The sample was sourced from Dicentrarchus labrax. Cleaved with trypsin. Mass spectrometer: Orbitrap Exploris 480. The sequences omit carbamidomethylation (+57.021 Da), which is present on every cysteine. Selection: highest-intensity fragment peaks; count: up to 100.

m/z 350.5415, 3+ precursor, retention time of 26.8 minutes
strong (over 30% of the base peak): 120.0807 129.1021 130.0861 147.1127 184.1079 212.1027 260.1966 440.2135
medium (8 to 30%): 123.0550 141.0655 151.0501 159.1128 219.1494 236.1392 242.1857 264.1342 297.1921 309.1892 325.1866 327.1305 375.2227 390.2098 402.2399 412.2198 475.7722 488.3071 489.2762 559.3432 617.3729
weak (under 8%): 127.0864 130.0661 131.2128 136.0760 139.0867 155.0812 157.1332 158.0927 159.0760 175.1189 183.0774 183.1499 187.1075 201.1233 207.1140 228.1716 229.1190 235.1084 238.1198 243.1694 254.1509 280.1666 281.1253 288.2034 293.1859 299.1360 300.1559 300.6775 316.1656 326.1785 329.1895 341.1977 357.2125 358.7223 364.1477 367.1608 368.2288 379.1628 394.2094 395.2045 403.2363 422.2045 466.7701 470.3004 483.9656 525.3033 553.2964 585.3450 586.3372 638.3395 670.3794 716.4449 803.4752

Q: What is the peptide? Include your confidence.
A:
1. VFSVKVTNR, 0.99

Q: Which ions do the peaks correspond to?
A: 120.0807 (imm F), 158.0927 (y1-NH3), 175.1189 (y1), 219.1494 (a2), 236.1392 (y4-H2O++), 300.6775 (y5-NH3++), 309.1892 (y5++), 316.1656 (b3-H2O), 358.7223 (y6++), 390.2098 (y3), 402.2399 (y7++), 466.7701 (y8-H2O++), 475.7722 (y8++), 489.2762 (y4), 617.3729 (y5), 716.4449 (y6), 803.4752 (y7)